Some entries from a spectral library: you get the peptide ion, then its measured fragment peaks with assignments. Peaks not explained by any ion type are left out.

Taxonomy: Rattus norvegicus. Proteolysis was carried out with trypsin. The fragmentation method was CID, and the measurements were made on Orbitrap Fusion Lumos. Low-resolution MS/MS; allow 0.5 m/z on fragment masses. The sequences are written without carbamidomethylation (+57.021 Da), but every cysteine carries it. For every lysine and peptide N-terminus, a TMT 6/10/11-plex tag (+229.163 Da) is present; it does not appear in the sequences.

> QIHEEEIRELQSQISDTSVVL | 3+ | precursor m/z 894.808
754.1(9%) (b10++)
756.3(39%) (b17+++)
785.2(19%) (b18+++)
818.3(39%) (b11++ or b19+++)
851.4(100%) (b20+++)
861.6(6%) (b12++)
925.7(20%) (b13++)
982.3(56%) (b14++)
1025.7(10%) (b15++)
1083.3(18%) (b16++)
1168.4(18%) (b18-H2O++)
1227.0(40%) (b19++)
Match confidence: 0.99

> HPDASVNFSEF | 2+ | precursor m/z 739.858
277.1(5%) (y2-H2O)
367.2(13%) (b1)
382.1(3%) (y3)
475.8(23%) (b7++)
529.2(4%) (y4)
549.3(56%) (b8++)
579.1(11%) (b3)
583.9(32%) (b9-H2O++)
592.8(23%) (b9++)
643.3(14%) (y5)
648.4(100%) (b10-H2O++)
650.4(7%) (b4)
657.4(96%) (b10++)
719.3(6%) (b5-H2O)
730.9(58%) (parent-H2O++)
818.4(3%) (b6-H2O)
836.4(33%) (b6)
950.5(18%) (b7)
1097.6(21%) (b8)
1112.5(15%) (y10)
1184.6(10%) (b9)
Match confidence: 0.99

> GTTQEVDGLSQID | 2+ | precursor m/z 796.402
462.1(25%) (y4)
489.3(7%) (b3)
600.3(16%) (b4-NH3)
746.3(13%) (b5)
747.3(34%) (y7)
748.3(8%) (y7 isotope)
787.4(40%) (parent-H2O++)
845.4(40%) (b6)
957.5(59%) (y9-H2O)
960.5(13%) (b7)
1017.6(18%) (b8)
1130.6(100%) (b9)
1217.7(22%) (b10)
1345.7(15%) (b11)
Match confidence: 0.99

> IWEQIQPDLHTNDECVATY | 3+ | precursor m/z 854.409
283.2(7%) (y2)
336.2(8%) (y3-H2O)
354.2(6%) (y3)
768.0(9%) (y13++)
786.5(9%) (b4)
899.5(4%) (b5)
910.6(8%) (b13++)
975.3(20%) (b14++)
1027.6(9%) (b6)
1028.5(5%) (b6 isotope)
1055.3(37%) (b15++)
1104.8(99%) (b16++)
1140.4(100%) (b17++)
1190.8(15%) (b18++)
Match confidence: 0.99

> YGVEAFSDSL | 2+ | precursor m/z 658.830
219.2(6%) (y2)
334.1(3%) (y3)
393.2(3%) (b1)
403.2(18%) (y4-H2O)
421.2(18%) (y4)
568.3(22%) (y5)
639.3(11%) (y6)
649.9(100%) (parent-H2O++)
678.4(13%) (b4)
749.4(27%) (b5)
768.4(7%) (y7)
896.5(80%) (b6)
924.3(4%) (y9)
983.5(15%) (b7)
1098.5(24%) (b8)
1167.6(5%) (b9-H2O)
1185.6(4%) (b9)
Match confidence: 0.99